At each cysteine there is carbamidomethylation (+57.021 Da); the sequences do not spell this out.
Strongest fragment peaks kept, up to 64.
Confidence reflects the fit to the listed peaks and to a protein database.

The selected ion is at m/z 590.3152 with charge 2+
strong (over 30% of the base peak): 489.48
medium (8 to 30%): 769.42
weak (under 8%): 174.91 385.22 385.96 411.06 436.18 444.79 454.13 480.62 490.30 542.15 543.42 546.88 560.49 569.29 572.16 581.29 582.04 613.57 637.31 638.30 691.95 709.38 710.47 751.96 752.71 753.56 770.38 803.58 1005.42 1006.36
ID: SDAHPELVRR
Confidence in the match: 0.99
Other contenders: none found
Modified residues: none | Chemical formula: C49H82N18O16 | Calculated monoisotopic mass: 1178.6156 Da | Mass error: +0.2 ppm | Bonds covered: 4 of 9 | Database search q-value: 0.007 | From protein: KN motif and ankyrin repeat domain-containing protein 2 (KANK2, Q63ZY3) | Protein's organism: Homo sapiens | Observed mass: 1178.616 Da
Marked peaks:
y6^2: 385.22
b4: 411.06
y7-H2O^2: 444.79
y8^2: 489.48
y9^2: 546.88
p-H2O^2: 581.29
y6: 769.42
y6 M+1: 770.38
b9: 1005.42

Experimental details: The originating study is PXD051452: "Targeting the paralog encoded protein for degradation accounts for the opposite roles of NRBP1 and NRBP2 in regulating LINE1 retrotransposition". Sample species: Homo sapiens. The sample: strain: MCF-7; material: cells; extract: immunoprecipitate, in-gel trypsin digest. The peptides come from proteins digested with trypsin. Fragment masses are of low resolution, good to about 0.5 m/z.